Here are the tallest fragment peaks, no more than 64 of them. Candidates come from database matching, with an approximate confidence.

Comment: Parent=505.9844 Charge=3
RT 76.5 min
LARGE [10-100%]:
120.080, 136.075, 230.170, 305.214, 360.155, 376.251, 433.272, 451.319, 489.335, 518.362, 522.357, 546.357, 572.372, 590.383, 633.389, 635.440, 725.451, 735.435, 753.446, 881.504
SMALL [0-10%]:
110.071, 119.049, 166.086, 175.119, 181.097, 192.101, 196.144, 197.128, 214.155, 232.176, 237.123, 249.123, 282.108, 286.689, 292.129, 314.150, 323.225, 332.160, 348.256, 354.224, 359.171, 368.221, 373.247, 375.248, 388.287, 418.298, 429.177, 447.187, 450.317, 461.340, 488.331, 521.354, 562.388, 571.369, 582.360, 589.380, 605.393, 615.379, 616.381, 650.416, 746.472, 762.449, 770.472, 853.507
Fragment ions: 451.319 [y1 +K[TMTpro]], 522.357 [y2 +A], 635.440 [y3 +I], 376.251 [b1 +[TMTpro]-A], 489.335 [b2 +I], 590.383 [b3 +T], 753.446 [b4 +Y], 881.504 [b5 +Q], 746.472 [y4-NH3], 572.372 [b3-H2O], 735.435 [b4-H2O], 348.256 [a1], 461.340 [a2], 562.388 [a3], 725.451 [a4], 853.507 [a5], 292.129 [internal-YQ], 136.075 [immonium Y], 305.214 [intact tag]
Possible peptides:
  [TMTpro]-AITYQIAK[TMTpro] - 99%
Precursor error: -0.3 ppm
Explained intensity: 65%
Protein's organism: Mus musculus
Precursor neutral mass: 1514.931 Da
Order not fixed by the main ion series: none

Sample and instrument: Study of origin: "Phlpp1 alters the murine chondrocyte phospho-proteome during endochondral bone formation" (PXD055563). Species: Mus musculus. Sample conditions: material: chondrocytes; extract: total protein (unenriched); fraction: 04. The protease used was trypsin. MS instrument: Orbitrap Fusion Lumos.